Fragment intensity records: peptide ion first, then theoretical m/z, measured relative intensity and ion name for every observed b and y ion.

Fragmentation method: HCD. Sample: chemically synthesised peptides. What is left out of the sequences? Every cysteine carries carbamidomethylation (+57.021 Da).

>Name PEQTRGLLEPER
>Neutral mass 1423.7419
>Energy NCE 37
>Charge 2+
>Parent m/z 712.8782
175.119;97 y1
227.103;40 b2
355.161;13 b3
391.711;7 b7^2+
401.214;100 y3
456.209;4 b4
485.277;4 y8^2+
512.775;3 b9^2+
530.257;10 y4
535.801;6 y9^2+
599.831;23 y10^2+
612.310;13 b5
643.341;14 y5
669.331;5 b6
756.425;7 y6
782.416;10 b7
813.446;38 y7
895.500;12 b8
1024.542;69 b9
1250.638;22 b11
//

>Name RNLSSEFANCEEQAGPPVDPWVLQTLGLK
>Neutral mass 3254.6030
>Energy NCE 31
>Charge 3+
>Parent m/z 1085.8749
147.113;14 y1
260.197;8 y2
271.151;7 b2
317.218;28 y3
384.235;4 b3
430.302;12 y4
471.267;12 b4
510.249;5 b9^2+
531.350;19 y5
558.299;12 b5
590.264;14 b10^2+
659.409;12 y6
687.342;38 b6
719.307;4 b12^2+
733.424;6 y13^2+
772.493;36 y7
781.951;94 y14^2+
818.855;12 b14^2+
834.410;33 b7
871.561;16 y8
905.448;35 b8
1019.490;34 b9
1154.693;100 y10
1179.521;7 b10
1269.720;24 y11
1308.564;13 b11
1368.789;8 y12
1437.606;16 b12
1465.841;19 y13
1562.894;20 y14
1565.665;6 b13
1619.916;10 y15
1636.702;14 b14
1693.724;35 b15
//

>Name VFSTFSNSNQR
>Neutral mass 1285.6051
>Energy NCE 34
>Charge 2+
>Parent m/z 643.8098
175.119;9 y1
247.144;41 b2
303.178;5 y2
334.176;7 b3
417.220;11 y3
426.702;3 y7^2+
435.224;1 b4
477.225;1 y8^2+
504.252;14 y4
618.295;22 y5
705.327;74 y6
852.396;49 y7
953.444;30 y8
1040.476;100 y9
1187.544;8 y10
//

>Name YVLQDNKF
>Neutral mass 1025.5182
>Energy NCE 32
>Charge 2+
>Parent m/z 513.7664
166.086;79 y1
263.139;88 b2
294.181;21 y2
382.701;9 y6^2+
408.224;27 y3
523.251;28 y4
651.310;23 y5
764.394;100 y6
863.462;21 y7
//